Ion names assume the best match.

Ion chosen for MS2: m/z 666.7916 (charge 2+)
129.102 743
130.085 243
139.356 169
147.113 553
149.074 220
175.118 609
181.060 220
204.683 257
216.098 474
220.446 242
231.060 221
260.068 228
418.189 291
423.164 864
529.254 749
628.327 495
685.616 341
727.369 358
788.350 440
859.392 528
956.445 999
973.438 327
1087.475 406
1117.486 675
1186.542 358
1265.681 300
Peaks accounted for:
y4 529.254
y5 628.327
y6 788.350
y7 859.392
y8 973.438
y10 1117.486
b2 216.098
Sequence: NTGSNAC[Carbamidomethyl]VPRPC[Carbamidomethyl], 0.99
Elemental formula: C51H85N19O19S2 | Calculated mass: 1331.5711 Da | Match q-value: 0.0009 | Neutral mass: 1331.569 Da

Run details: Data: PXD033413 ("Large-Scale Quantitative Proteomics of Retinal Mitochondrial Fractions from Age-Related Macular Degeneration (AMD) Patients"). The sample originates from Homo sapiens. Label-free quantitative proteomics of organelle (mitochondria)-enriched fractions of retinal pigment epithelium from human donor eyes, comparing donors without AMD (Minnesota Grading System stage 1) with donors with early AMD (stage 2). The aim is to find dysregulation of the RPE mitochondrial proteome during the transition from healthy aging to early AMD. Recorded for this sample: material: retinal pigment epithelium, organelle-enriched fraction; clinical group: no AMD (Minnesota Grading System stage 1). The digest was prepared with trypsin. Mass spectrometer used: Orbitrap Fusion Lumos.